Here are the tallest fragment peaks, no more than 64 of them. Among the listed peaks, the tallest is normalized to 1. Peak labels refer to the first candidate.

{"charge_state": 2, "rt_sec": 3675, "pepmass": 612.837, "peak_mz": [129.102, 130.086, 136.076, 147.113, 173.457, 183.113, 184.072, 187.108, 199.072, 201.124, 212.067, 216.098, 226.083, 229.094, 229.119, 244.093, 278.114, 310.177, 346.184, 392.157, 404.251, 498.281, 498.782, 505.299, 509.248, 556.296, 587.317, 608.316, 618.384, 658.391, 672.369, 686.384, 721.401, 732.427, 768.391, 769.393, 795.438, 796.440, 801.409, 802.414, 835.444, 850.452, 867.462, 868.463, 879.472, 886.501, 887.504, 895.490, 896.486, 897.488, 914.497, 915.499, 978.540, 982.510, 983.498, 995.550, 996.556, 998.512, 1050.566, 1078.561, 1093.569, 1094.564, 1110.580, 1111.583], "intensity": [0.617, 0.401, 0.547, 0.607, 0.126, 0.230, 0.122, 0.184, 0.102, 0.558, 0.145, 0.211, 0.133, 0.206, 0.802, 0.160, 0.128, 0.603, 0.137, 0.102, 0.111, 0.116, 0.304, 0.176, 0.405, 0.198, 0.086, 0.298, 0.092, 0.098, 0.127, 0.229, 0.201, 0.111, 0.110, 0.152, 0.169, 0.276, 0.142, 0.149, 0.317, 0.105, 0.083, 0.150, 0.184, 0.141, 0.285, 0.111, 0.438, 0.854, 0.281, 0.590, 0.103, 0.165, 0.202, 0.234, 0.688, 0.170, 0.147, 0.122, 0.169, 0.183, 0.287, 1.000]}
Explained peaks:
  147.113 y1 +K
  310.177 y2 +Y
  795.438 y6
  896.486 y7 +T
  995.550 y8 +V
  498.281 y8++
  1110.580 y9 +D
  229.119 b2 +ID
  672.369 b6
  914.497 b8 +LE
  129.102 y1-H2O
  130.086 y1-NH3
  201.124 a2
  886.501 a8
  136.076 Y immonium
  498.782 y8++ M+1
  796.440 y6 M+1
  887.504 a8 M+1
  897.488 y7 M+1
  915.499 b8 M+1
  996.556 y8 M+1
  1111.583 y9 M+1
Potential peptides:
1. IDVTSRLEYK at M+1, 90%
Calculated monoisotopic mass: 1222.6558 Da | Matched intensity: 59% | Backbone bonds with an ion: 7 of 9 | Observed mass: 1223.659 Da (M+1 peak) | Stretches of unproven order: S5-R6, L7-E8
Likely also present: NNYNLVYGGGR/2 at m/z 613.80, with b2 229.094, y4 346.184, b3 392.157, y5 509.248, y6 608.316, y7 721.401, y8 835.444, y9 998.512

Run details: Taxonomy: Fusobacterium nucleatum subsp. nucleatum ATCC 23726. Recorded for this sample: strain: ATCC 23726; material: cells; genome: NZ_CP028109.1. The digesting enzyme was trypsin. MS2 spectra: HCD, acquired on Orbitrap Fusion.